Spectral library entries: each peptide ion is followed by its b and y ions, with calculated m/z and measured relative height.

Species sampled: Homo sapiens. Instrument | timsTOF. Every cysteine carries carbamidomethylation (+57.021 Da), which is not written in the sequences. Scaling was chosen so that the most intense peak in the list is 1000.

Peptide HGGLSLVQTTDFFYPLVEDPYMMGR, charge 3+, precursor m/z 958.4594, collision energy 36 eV
1566.76; 184 = b14
1307.61; 246 = y11
1256.63; 211 = b12
1211.58; 110 = y20(2+)
1109.56; 566 = b11
1097.48; 307 = y9
998.41; 202 = y8
938.49; 167 = b17(2+)
893.48; 285 = b9
869.36; 298 = y7
832.41; 1000 = b15(2+)
792.44; 329 = b8
783.88; 540 = b14(2+)
754.34; 154 = y6
735.84; 426 = y12(2+)
702.35; 434 = b13(2+)
664.38; 482 = b7
654.31; 377 = y11(2+)
628.82; 333 = b12(2+)
396.72; 522 = b8(2+)

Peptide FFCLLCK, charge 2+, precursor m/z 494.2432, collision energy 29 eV
841.37; 146 = b6
840.41; 282 = y6
693.34; 1000 = y5
533.31; 587 = y4
455.17; 507 = b3
420.23; 620 = y3
307.14; 568 = y2
295.14; 207 = b2

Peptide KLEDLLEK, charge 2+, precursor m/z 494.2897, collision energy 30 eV
859.48; 1000 = y7
841.47; 297 = b7
746.39; 660 = y6
712.42; 550 = b6
617.35; 182 = y5
599.34; 713 = b5
502.32; 402 = y4
486.26; 230 = b4
389.24; 459 = y3
276.16; 368 = y2

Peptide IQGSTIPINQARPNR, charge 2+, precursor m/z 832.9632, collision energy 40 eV
1065.59; 543 = y9
1052.57; 689 = b10
968.54; 379 = y8
855.45; 291 = y7
487.25; 1000 = b5

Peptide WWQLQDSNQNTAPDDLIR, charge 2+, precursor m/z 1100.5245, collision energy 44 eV
1569.71; 312 = b13
1472.66; 615 = b12
1458.68; 367 = y13
1343.66; 404 = y12
1256.62; 542 = y11
1058.47; 642 = b8
1014.52; 780 = y9
944.43; 725 = b7
900.48; 688 = y8
857.39; 615 = b6
799.43; 798 = y7
742.37; 578 = b5
728.39; 578 = y6
631.34; 615 = y5
614.31; 266 = b4
516.31; 459 = y4
501.22; 679 = b3
401.29; 725 = y3
373.17; 1000 = b2